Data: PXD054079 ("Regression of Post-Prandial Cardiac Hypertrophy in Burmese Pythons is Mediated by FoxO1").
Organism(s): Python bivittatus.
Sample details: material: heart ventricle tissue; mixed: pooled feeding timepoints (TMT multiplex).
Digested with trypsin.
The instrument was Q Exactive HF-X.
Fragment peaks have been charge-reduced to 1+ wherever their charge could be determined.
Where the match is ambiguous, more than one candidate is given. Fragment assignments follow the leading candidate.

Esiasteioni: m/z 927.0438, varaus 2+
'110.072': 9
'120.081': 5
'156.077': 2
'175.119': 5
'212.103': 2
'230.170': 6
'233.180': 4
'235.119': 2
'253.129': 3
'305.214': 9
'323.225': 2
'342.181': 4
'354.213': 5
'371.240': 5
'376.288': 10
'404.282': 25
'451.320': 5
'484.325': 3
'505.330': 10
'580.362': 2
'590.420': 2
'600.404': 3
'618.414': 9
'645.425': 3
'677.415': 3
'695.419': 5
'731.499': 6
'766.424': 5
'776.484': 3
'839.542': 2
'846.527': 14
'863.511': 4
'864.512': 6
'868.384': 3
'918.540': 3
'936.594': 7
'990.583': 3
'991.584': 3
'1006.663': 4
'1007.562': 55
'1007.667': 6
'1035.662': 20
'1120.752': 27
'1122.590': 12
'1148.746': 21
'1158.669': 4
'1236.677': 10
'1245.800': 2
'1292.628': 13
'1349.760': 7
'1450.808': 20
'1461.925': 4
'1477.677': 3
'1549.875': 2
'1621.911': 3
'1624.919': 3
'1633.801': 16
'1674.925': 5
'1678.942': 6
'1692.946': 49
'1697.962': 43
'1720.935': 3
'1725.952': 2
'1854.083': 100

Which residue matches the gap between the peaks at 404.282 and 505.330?
The two peaks differ by 101.048; this matches threonine (T), residue mass 101.048.

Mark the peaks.
y1 175.119
intact tag 305.214
y3-NH3 354.213
y3 371.240
a1 376.288
b1 404.282
y4 484.325
b2 505.330
a3 590.420
b3-H2O 600.404
b3 618.414
y6 695.419
b4 731.499
b5 846.527
y8 863.511
b7 990.583
b7 M+1 991.584
y10 1007.562
y11 1122.590
b9 1158.669

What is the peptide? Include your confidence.
(tmtpro)-VTLLDGSPAPNLPVR
Chance of being right: 0.99

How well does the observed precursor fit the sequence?
theoretical_mz=927.0444; error=-0.7 ppm.

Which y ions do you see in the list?
y1, y3, y4, y6, y8, y10 and y11.

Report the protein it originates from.
Complement C4-A (LOC103063425, A0A9F2QY64), residues 383 to 397.